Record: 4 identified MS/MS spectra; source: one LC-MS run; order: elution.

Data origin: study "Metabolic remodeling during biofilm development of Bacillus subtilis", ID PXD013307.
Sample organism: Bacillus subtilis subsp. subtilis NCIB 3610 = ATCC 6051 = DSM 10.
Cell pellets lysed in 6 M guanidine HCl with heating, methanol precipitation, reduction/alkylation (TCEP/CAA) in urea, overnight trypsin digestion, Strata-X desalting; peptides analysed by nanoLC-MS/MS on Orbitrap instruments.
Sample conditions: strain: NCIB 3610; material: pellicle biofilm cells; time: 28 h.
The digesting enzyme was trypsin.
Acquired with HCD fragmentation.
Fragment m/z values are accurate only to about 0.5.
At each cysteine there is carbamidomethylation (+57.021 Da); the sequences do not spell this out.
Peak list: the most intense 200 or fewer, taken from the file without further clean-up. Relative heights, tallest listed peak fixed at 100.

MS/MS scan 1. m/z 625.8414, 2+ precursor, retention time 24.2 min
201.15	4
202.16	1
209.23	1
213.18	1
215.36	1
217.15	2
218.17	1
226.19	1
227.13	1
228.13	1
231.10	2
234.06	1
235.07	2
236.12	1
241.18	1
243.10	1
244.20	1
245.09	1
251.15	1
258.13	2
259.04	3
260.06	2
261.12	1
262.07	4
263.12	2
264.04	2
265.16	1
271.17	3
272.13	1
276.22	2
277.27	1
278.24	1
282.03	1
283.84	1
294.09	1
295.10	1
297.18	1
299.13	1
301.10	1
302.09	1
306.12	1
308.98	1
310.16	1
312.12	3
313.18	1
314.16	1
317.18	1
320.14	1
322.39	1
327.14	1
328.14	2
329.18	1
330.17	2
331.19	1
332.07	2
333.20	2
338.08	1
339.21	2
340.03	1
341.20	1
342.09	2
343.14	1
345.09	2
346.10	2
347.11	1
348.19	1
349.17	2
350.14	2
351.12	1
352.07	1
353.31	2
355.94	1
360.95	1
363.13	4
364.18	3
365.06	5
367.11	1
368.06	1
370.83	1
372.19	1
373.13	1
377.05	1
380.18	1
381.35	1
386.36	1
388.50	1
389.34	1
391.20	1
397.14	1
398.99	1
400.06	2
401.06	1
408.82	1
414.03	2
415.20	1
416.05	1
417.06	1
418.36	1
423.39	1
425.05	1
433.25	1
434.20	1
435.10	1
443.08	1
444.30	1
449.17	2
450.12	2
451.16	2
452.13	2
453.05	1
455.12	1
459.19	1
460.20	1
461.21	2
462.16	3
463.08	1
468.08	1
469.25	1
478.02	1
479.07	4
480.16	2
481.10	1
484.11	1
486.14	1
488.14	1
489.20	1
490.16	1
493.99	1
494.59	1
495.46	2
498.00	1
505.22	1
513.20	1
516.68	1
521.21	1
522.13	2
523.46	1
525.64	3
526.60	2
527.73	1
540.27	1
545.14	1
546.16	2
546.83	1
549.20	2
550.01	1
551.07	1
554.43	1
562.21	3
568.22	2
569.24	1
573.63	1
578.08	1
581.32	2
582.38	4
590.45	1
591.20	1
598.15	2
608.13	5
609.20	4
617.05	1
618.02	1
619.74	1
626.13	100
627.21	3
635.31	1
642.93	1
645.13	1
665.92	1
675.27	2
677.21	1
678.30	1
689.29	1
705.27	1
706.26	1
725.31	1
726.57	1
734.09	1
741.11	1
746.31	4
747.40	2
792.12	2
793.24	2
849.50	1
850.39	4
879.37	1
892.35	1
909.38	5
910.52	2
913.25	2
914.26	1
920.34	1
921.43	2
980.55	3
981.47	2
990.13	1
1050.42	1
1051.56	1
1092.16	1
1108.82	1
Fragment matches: y2 = 312.12, y3 = 449.17, y4 = 562.21, y5 = 675.27, y6 = 746.31, y7 = 909.38, y8 = 980.55, b3 = 271.17, b4 = 342.09, b5 = 505.22, b7 = 689.29, y2-H2O = 294.09, y2-NH3 = 295.10, b5-NH3 = 488.14, a3 = 243.10, y6 iso1 = 747.40, y7 iso1 = 910.52, y8 iso1 = 981.47
Best candidate: AAQAYALLHHR (confidence 99%)
Monoisotopic mass: 1249.6680 Da; Mass error: +0.2 ppm; Backbone bonds with an ion: 7 of 10; Species: Bacillus subtilis; Order not shown by the fragments: A1-Q3, H10-R11

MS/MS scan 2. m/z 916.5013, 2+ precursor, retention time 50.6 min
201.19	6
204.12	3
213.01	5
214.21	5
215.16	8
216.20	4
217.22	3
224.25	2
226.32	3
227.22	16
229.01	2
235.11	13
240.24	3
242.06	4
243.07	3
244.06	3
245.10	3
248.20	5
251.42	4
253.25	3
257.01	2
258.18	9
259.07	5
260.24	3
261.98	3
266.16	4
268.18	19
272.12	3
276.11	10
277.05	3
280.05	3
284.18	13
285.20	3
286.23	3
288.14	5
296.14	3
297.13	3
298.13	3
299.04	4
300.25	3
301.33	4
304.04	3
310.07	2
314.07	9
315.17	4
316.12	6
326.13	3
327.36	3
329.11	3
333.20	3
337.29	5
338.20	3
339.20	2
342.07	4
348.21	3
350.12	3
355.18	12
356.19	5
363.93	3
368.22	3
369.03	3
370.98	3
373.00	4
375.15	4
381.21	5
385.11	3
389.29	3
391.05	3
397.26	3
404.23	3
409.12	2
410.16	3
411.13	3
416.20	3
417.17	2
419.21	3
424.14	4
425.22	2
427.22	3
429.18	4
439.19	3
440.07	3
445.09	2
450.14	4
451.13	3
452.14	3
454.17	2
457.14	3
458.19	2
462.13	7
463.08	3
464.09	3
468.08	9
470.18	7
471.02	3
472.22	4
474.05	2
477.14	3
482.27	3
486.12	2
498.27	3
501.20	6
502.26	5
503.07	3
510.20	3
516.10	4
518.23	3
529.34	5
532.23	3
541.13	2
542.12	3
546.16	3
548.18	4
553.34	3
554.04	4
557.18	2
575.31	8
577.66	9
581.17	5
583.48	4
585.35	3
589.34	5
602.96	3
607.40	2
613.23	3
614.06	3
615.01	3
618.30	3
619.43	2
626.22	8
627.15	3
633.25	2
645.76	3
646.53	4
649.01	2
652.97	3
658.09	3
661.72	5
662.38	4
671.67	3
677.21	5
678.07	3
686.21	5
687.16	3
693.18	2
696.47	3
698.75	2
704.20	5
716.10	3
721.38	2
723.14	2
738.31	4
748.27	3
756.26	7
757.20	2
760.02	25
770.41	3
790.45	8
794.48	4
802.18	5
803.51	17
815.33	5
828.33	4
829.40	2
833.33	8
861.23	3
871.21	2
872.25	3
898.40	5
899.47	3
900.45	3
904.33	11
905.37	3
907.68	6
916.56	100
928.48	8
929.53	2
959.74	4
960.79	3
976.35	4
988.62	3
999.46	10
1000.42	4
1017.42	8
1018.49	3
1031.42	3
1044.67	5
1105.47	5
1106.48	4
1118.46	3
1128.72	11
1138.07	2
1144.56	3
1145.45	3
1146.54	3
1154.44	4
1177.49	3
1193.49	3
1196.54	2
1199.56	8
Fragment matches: y2 = 276.11, y3 = 462.13, y4 = 575.31, y5 = 704.20, y6 = 833.33, y7 = 904.33, y8 = 1017.42, y9 = 1154.44, y9++ = 577.66, y10++ = 626.22, y13++ = 760.02, y14++ = 803.51, b2 = 227.22, b3 = 314.07, b5 = 510.20, b6 = 581.17, b9 = 928.48, b10 = 999.46, b11 = 1128.72, b3-H2O = 296.14, y7 iso1 = 905.37, b9 iso1 = 929.53, y8 iso1 = 1018.49
Best candidate: LLSPVAPHLAEELWEK (confidence 99%)
Monoisotopic mass: 1830.9880 Da; Mass error: +0.0 ppm; Backbone bonds with an ion: 12 of 15; Species: Bacillus subtilis; Order not shown by the fragments: P4-V5, E15-K16

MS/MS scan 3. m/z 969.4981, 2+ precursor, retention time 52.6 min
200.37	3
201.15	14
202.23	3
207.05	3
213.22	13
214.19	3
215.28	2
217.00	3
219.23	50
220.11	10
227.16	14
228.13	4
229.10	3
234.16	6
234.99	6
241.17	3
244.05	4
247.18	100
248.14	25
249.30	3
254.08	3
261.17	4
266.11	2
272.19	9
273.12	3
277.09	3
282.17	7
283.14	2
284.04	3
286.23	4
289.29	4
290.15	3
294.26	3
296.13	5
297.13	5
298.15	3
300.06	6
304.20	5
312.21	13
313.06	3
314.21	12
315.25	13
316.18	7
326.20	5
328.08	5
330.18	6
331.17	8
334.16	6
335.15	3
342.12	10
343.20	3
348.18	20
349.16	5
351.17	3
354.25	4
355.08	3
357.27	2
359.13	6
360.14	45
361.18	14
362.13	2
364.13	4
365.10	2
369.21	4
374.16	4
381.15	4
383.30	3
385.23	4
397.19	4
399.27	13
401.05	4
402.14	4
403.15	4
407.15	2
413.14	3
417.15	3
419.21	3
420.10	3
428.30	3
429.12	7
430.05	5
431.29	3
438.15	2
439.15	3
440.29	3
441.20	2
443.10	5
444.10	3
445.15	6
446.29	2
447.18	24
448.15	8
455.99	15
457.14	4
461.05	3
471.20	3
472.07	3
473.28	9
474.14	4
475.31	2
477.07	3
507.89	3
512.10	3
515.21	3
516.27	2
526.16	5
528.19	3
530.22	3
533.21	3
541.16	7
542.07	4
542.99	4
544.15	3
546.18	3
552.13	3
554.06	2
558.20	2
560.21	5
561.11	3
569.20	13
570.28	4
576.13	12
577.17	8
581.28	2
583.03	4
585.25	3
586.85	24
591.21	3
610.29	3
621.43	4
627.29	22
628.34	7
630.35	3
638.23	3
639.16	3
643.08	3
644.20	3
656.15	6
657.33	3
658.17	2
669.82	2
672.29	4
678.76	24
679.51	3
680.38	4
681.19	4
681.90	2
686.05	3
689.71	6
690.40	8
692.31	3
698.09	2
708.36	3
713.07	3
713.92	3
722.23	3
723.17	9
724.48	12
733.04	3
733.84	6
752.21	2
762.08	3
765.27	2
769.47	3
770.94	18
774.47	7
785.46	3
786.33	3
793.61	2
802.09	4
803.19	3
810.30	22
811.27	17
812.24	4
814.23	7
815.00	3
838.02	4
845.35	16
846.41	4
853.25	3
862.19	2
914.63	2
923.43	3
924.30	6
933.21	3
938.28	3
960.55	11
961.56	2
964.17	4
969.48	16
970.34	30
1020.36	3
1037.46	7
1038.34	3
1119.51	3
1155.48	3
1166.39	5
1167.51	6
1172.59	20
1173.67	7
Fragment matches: y2 = 234.16, y3 = 348.18, y4 = 447.18, y5 = 576.13, y6 = 723.17, y7 = 810.30, y8 = 923.43, y9 = 1037.46, b2 = 247.18, b3 = 360.14, b4 = 473.28, y3-NH3 = 331.17, b3-H2O = 342.12, a2 = 219.23, prec-H2O++ = 960.55, b3 iso1 = 361.18, y4 iso1 = 448.15, y9 iso1 = 1038.34
Best candidate: FVILSPDENISFEVNSK (confidence 99%)
Monoisotopic mass: 1936.9782 Da; Mass error: +1.8 ppm; Backbone bonds with an ion: 11 of 16; Species: Bacillus subtilis; Order not shown by the fragments: F1-V2, S5-E8, S16-K17

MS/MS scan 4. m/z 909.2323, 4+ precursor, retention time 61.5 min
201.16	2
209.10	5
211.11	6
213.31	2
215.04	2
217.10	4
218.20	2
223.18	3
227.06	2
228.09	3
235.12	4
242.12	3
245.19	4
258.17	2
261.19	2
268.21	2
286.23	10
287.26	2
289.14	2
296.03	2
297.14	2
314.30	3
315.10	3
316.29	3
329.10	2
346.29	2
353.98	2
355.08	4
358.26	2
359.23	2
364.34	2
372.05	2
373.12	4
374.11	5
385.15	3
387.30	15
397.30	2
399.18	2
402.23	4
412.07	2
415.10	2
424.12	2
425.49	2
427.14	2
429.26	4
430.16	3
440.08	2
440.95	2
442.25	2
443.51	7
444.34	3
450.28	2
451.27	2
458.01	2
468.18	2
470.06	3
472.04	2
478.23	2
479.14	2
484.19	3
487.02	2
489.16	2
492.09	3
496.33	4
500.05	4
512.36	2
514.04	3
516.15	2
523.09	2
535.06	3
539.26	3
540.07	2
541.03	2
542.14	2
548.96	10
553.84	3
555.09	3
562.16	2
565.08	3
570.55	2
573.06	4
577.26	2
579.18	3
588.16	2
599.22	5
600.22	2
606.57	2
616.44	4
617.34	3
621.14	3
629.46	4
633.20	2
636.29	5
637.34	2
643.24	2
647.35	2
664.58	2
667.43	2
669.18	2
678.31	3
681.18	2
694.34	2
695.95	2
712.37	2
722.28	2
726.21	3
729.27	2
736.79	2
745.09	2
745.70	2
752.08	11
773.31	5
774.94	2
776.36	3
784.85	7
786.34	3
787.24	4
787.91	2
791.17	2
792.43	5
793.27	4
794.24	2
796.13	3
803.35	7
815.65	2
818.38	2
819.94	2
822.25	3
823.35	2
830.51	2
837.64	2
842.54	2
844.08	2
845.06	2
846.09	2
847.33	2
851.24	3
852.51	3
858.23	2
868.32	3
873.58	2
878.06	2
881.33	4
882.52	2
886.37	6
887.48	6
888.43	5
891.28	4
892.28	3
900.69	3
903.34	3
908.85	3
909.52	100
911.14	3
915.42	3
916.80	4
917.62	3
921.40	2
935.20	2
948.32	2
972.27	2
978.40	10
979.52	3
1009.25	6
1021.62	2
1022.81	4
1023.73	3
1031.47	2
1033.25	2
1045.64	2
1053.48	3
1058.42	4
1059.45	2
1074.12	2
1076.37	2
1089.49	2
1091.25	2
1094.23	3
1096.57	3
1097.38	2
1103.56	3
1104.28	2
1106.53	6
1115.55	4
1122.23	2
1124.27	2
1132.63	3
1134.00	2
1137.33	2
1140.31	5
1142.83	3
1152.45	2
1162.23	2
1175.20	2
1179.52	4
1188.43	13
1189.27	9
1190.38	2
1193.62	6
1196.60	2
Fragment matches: y4 = 496.33, y5 = 643.24, y20+++ = 792.43, b2 = 209.10, b3 = 296.03, b4 = 424.12, b6 = 636.29, b7 = 773.31, b7++ = 387.30, b8 = 886.37, b10++ = 548.96, y20++ or y30+++ = 1188.43, b6 iso1 = 637.34
Best candidate: AHSQVLHLPLYPSFTLEEQDRVMEGLFHVIK (confidence 99%)
Monoisotopic mass: 3632.8814 Da; Mass error: +5.2 ppm; Backbone bonds with an ion: 10 of 30; Species: Bacillus subtilis; Order not shown by the fragments: A1-H2, V5-L6, P9-L10, P12-L26, H28-K31